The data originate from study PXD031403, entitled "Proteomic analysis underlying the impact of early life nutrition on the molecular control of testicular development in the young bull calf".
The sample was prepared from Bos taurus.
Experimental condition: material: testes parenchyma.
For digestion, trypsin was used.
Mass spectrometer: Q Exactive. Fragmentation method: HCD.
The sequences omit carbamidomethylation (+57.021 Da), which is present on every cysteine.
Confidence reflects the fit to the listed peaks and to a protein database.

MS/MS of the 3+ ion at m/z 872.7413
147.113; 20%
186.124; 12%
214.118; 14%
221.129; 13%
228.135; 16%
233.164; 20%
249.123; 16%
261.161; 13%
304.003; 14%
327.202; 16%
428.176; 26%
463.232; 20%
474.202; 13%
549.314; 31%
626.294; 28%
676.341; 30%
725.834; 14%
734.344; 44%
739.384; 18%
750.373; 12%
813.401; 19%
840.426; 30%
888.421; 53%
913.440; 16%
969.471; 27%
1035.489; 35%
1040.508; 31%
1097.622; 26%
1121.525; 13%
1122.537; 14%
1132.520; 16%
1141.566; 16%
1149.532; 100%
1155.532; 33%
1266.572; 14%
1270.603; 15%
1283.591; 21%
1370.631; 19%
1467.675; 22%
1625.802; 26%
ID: GSIRDFPDFNPSQDAETLYNAMK 99%
Explained intensity: 62%; Bond coverage: 14 of 22; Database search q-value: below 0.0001; From protein: Annexin A6 (ANXA6, P79134); Precursor neutral mass: 2615.202 Da
Peaks accounted for: 147.113 (y1), 428.176 (int PSQD), 463.232 (y4), 626.294 (y5), 676.341 (b6), 725.834 (y13-NH3²⁺), 734.344 (y13²⁺), 739.384 (y6), 840.426 (y7), 888.421 (b8), 969.471 (y8), 1035.489 (b9), 1040.508 (y9), 1149.532 (b10), 1155.532 (y10), 1266.572 (y11-NH3), 1283.591 (y11), 1370.631 (y12), 1467.675 (y13)